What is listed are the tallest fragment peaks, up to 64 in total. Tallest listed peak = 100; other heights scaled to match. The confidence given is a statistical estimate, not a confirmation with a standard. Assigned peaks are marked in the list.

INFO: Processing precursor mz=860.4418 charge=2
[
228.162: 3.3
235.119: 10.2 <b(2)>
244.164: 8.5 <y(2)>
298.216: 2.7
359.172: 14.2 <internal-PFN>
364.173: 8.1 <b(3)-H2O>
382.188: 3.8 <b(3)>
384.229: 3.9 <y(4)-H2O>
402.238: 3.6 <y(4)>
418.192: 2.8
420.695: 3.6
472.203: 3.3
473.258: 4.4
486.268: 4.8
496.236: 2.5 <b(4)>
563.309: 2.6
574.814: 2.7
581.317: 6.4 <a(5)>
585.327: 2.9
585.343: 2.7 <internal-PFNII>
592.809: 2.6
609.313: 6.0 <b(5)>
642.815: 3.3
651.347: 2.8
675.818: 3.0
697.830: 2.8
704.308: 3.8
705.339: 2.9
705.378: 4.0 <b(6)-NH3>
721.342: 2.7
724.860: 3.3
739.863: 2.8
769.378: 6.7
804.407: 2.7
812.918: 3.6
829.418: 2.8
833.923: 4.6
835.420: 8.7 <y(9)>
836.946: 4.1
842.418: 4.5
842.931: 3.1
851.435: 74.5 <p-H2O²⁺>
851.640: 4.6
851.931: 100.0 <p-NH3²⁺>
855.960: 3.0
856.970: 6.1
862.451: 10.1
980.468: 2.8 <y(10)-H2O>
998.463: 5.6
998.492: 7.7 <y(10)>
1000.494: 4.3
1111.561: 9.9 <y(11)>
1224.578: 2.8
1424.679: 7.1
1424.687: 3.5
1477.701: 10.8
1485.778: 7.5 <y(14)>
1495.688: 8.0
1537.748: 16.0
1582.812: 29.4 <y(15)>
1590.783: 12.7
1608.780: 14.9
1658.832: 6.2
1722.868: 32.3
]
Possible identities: {"HPFNIIYSSGTTGTPK": "very strong, 99%"}
Mods: none
Chemical formula: C78H118N20O24
Monoisotopic mass: 1718.8628 Da
Explained intensity: 56%
Cleavages seen: 9 of 15
Protein: Long-chain-fatty-acid--CoA ligase (CCNA_03292, A0A0H3CCX6)
Location: 165-180
Organism: Caulobacter vibrioides
Order not shown by the fragments: S8-T12, G13-T14, P15-K16

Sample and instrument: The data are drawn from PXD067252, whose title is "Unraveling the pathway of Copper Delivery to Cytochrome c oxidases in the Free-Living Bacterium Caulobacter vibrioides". The specimen is from Caulobacter vibrioides NA1000. Sample details: strain: NA1000; material: whole cells. Proteins were digested with trypsin. Analysis was carried out on timsTOF Pro.